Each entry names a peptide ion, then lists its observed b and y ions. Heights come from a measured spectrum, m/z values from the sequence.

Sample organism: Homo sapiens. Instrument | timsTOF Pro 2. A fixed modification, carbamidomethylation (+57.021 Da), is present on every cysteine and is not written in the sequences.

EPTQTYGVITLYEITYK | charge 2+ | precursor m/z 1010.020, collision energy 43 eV
m/z=328.150, I=84 = b3+
m/z=411.224, I=87 = y3+
m/z=524.308, I=45 = y4+
m/z=557.257, I=42 = b5+
m/z=653.350, I=100 = y5+
m/z=1143.630, I=20 = y9+
m/z=1299.719, I=60 = y11+
m/z=1462.783, I=56 = y12+
m/z=1563.830, I=18 = y13+
m/z=1691.889, I=69 = y14+

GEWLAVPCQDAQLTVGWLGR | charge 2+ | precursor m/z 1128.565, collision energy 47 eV
m/z=345.224, I=10 = y3+
m/z=373.151, I=65 = b3+
m/z=486.235, I=50 = b4+
m/z=531.304, I=44 = y4+
m/z=557.272, I=100 = b5+
m/z=588.325, I=88 = y5+
m/z=656.340, I=85 = b6+
m/z=687.394, I=23 = y6+
m/z=753.393, I=15 = b7+
m/z=788.441, I=34 = y7+
m/z=1029.584, I=20 = y9+
m/z=1100.621, I=20 = y10+
m/z=1215.648, I=10 = y11+
m/z=1468.689, I=9 = b13+
m/z=1600.790, I=49 = y14+

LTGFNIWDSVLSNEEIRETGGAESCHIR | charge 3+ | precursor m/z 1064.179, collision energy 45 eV
m/z=533.272, I=12 = b5+
m/z=646.356, I=44 = b6+
m/z=832.435, I=26 = b7+
m/z=972.945, I=23 = y17++
m/z=1029.487, I=66 = y18++
m/z=1122.537, I=73 = y20++
m/z=1180.051, I=13 = y21++
m/z=1273.090, I=100 = y22++
m/z=1329.632, I=30 = y23++
m/z=1386.654, I=12 = y24++

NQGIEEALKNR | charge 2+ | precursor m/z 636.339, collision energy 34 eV
m/z=243.109, I=96 = b2+
m/z=300.130, I=88 = b3+
m/z=413.214, I=32 = b4+
m/z=417.257, I=85 = y3+
m/z=530.341, I=33 = y4+
m/z=542.257, I=32 = b5+
m/z=601.378, I=35 = y5+
m/z=730.421, I=100 = y6+
m/z=859.463, I=87 = y7+
m/z=972.547, I=43 = y8+
m/z=1029.569, I=51 = y9+
m/z=1097.559, I=42 = b10+

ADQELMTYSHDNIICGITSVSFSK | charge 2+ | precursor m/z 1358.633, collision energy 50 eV
m/z=468.245, I=91 = y4+
m/z=755.393, I=32 = y7+
m/z=925.499, I=17 = y9+
m/z=1085.530, I=16 = y10+
m/z=1405.569, I=41 = b12+
m/z=1425.741, I=19 = y13+
m/z=1540.768, I=100 = y14+

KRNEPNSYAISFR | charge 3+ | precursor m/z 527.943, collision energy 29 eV
m/z=285.203, I=23 = b2+
m/z=313.174, I=25 = b5++
m/z=322.187, I=11 = y2+
m/z=370.196, I=13 = b6++
m/z=409.219, I=53 = y3+
m/z=413.712, I=11 = b7++
m/z=495.244, I=16 = b8++
m/z=522.303, I=33 = y4+
m/z=527.769, I=31 = y9++
m/z=528.289, I=23 = b4+
m/z=530.762, I=18 = b9++
m/z=592.291, I=14 = y10++
m/z=593.341, I=100 = y5+
m/z=649.312, I=20 = y11++
m/z=739.385, I=5 = b6+
m/z=756.404, I=48 = y6+
m/z=826.417, I=36 = b7+
m/z=843.436, I=30 = y7+
m/z=957.479, I=5 = y8+
m/z=1054.532, I=9 = y9+
m/z=1060.517, I=11 = b9+